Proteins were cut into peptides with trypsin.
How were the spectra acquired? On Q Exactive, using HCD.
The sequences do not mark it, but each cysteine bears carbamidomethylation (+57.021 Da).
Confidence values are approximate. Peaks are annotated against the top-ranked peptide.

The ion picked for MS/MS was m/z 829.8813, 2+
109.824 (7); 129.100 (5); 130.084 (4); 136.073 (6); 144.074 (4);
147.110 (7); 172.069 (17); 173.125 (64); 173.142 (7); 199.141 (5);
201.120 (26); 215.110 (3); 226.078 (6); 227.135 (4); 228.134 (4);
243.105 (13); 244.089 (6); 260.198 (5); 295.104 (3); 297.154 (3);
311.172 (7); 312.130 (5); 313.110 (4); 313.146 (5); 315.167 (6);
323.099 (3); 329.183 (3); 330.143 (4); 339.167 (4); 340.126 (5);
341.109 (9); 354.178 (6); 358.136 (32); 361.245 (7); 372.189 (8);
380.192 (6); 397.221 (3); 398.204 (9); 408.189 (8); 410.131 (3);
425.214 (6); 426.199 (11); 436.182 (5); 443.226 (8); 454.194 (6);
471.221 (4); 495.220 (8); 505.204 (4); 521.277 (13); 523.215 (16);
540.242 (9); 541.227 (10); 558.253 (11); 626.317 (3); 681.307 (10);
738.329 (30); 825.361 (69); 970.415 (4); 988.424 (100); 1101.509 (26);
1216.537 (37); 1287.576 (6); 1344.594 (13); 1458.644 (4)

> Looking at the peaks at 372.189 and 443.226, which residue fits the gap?
The peaks are 71.037 apart, matching alanine (A) with residue mass 71.037.

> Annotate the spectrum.
260.198 is y2 +LK | 361.245 is y3 +T | 521.277 is y4 +C | 681.307 is y5 +C | 738.329 is y6 +G | 825.361 is y7 +S | 988.424 is y8 +Y | 1101.509 is y9 +I | 1216.537 is y10 +D | 1287.576 is y11 +A | 1344.594 is y12 +G | 1458.644 is y13 +N | 315.167 is b3 +SLN | 372.189 is b4 +G | 443.226 is b5 +A | 558.253 is b6 +D | 970.415 is y8-H2O | 297.154 is b3-H2O | 354.178 is b4-H2O | 425.214 is b5-H2O | 426.199 is b5-NH3 | 540.242 is b6-H2O | 541.227 is b6-NH3 | 228.134 is int LN | 358.136 is int NGAD

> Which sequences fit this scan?
1) SLNGADIYSGCCTLK, probability 0.99

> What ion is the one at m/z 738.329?
The identity of the m/z 738.329 peak is y6: the last 6 residues (GCCTLK), charge 1+.